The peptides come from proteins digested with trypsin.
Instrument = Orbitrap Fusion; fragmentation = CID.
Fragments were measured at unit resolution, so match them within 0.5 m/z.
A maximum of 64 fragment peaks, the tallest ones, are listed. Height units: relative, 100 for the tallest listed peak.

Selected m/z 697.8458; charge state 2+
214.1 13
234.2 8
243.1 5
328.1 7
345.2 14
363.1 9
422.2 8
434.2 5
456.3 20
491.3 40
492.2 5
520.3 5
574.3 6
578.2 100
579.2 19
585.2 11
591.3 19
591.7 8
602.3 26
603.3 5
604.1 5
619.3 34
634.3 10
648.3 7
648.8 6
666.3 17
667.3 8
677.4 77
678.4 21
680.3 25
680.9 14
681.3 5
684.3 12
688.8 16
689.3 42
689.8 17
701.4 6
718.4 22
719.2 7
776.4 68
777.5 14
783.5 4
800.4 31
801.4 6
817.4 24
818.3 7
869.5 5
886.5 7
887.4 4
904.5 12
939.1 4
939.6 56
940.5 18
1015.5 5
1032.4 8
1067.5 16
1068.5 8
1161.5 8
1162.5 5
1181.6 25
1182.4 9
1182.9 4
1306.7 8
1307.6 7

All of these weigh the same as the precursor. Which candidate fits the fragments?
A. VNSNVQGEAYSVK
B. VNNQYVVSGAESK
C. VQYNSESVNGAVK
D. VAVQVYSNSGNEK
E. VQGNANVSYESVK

Answer: B
b and y ions matched: 4 for A, 21 for B, 1 for C, 1 for D and 1 for E.

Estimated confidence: near certain
Assignments:
b2	214.1
y2	234.2
b3	328.1
y3-H2O	345.2
y3	363.1
y4	434.2
b4	456.3
y5	491.3
y5 isotope	492.2
y6	578.2
y6 isotope	579.2
a5 or y11++	591.3
b5-NH3	602.3
b5-NH3 isotope	603.3
b5	619.3
y12++	648.3
y7	677.4
y7 isotope	678.4
precursor-H2O++	689.3
b6-NH3	701.4
b6	718.4
y8	776.4
y8 isotope	777.5
b7-NH3	800.4
b7-NH3 isotope	801.4
b7	817.4
b7 isotope	818.3
b8-H2O	886.5
b8	904.5
y9	939.6
y9 isotope	940.5
b10-NH3	1015.5
b10	1032.4
y10	1067.5
y10 isotope	1068.5
b11	1161.5
b11 isotope	1162.5
y11	1181.6